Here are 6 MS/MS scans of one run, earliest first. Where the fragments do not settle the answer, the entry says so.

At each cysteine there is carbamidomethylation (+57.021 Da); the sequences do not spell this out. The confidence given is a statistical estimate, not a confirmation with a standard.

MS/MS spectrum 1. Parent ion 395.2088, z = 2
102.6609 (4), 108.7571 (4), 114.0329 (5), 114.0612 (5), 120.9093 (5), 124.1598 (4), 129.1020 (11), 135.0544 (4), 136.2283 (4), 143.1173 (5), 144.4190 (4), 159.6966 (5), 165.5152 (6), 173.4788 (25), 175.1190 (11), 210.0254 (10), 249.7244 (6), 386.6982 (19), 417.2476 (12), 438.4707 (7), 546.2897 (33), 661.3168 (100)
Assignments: 129.10 is y1-H2O, 386.70 is prec-NH3^2, 546.29 is y6, 661.32 is y7
Best candidate: KDASPSGK
How sure: 65%
Next best: something else, probability 35%

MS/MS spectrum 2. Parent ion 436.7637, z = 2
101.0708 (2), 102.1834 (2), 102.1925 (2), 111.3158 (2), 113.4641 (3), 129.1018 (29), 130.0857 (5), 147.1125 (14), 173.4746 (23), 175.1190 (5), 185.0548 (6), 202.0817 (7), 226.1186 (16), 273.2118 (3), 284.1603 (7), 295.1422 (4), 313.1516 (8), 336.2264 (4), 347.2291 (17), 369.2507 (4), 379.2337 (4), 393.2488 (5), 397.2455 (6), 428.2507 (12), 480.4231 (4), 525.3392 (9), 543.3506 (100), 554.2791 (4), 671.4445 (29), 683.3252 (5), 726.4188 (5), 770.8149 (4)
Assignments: 129.10 is y1-H2O, 130.09 is y1-NH3, 147.11 is y1, 185.05 is b2-NH3, 202.08 is b2, 284.16 is internal PVS, 313.15 is b3-NH3, 336.23 is y6^2, 347.23 is y3, 393.25 is y7^2, 397.25 is internal PVSL, 428.25 is prec-NH3^2, 525.34 is y5-H2O, 543.35 is y5, 671.44 is y6, 726.42 is b7
Best candidate: SNKPVSLK
How sure: 90%

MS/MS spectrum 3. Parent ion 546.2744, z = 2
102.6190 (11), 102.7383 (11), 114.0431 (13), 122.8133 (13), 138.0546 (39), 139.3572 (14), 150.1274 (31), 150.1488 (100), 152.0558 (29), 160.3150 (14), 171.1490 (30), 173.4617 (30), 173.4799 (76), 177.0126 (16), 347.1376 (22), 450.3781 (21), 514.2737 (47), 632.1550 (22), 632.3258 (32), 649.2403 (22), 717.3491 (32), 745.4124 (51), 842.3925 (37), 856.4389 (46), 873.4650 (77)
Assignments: 347.14 is b3, 514.27 is prec-CH4SO^2, 632.33 is y5, 745.41 is y6, 856.44 is y7-NH3, 873.47 is y7
Best candidate: AM[Oxidation]QIEQVEK
How sure: 65%
Next best: something else, probability 35%

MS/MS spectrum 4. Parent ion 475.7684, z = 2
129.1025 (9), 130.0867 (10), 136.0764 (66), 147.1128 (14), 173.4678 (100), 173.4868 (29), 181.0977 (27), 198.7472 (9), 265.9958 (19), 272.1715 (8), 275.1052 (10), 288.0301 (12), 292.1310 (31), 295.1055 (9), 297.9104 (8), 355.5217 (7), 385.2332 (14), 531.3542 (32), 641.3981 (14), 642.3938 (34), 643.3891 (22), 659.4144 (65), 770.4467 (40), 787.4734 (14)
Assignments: 129.10 is y1-H2O, 130.09 is y1-NH3, 136.08 is Imm-Y, 147.11 is y1, 275.11 is b2-NH3, 292.13 is b2, 385.23 is y7-H2O^2, 531.35 is y5, 641.40 is y6-H2O, 659.41 is y6, 770.45 is y7-NH3, 787.47 is y7
Best candidate: YQQGTLLK
How sure: 90%

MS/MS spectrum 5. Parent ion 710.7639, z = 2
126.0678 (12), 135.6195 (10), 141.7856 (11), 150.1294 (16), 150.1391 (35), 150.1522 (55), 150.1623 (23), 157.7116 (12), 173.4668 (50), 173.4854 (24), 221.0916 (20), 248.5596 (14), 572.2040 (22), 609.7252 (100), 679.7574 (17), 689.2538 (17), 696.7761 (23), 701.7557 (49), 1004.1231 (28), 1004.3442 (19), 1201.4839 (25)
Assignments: none
Best candidate: unassigned

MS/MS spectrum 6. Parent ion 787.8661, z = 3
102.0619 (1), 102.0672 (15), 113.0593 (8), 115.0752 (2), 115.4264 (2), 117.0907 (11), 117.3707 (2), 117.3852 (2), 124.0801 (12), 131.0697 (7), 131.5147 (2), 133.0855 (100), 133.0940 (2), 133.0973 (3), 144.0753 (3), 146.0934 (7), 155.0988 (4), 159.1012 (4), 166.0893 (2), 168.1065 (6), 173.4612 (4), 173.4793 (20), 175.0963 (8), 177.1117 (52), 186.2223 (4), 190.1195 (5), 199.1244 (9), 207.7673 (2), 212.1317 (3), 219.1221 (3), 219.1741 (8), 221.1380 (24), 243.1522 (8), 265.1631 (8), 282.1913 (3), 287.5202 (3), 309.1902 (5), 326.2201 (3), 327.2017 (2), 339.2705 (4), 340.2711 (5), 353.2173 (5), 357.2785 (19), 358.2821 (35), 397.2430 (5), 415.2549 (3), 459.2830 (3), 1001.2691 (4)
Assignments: none
Best candidate: none found

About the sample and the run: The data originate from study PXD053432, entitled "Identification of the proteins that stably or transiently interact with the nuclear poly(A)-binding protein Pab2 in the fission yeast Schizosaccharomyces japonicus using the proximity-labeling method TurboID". Species: Schizosaccharomyces japonicus. Sample details: material: vegetative cells; genotype: parental strain (untagged); treatment: no bait (parental control); extract: streptavidin enrichment of biotinylated proteins. The digestion used trypsin. Instrument and fragmentation method: Orbitrap Fusion, HCD.